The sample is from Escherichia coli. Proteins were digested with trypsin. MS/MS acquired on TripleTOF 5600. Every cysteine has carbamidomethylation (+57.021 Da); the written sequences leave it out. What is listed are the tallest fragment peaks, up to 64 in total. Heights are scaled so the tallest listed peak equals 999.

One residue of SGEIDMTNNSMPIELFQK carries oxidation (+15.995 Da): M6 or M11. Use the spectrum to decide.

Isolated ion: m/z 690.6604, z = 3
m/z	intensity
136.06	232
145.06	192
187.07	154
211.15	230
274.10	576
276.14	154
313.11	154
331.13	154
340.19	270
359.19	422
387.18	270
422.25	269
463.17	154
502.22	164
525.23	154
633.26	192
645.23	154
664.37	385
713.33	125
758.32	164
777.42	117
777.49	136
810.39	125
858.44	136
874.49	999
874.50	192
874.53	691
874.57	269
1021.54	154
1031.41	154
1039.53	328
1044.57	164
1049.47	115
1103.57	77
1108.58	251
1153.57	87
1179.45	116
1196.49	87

Assigned site M11: SGEIDMTNNSM[Oxidation]PIELFQK. Ion(s) b6 at 633.26, y8 at 1021.54 and y9 at 1108.58: match for M11, no match for M6.

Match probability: 0.99
Identified fragments: y3 +FQK (422.25); y5 +EL (664.37); y7 +PI (874.50); y8 +M[Oxidation] (1021.54); y9 +S (1108.58); b2 +SG (145.06); b3 +E (274.10); b4 +I (387.18); b5 +D (502.22); b6 +M (633.26); y9-CH4SO (1044.57); b10-H2O (1031.41); b11-NH3 (1179.45); a4 (359.19); PIE internal (340.19)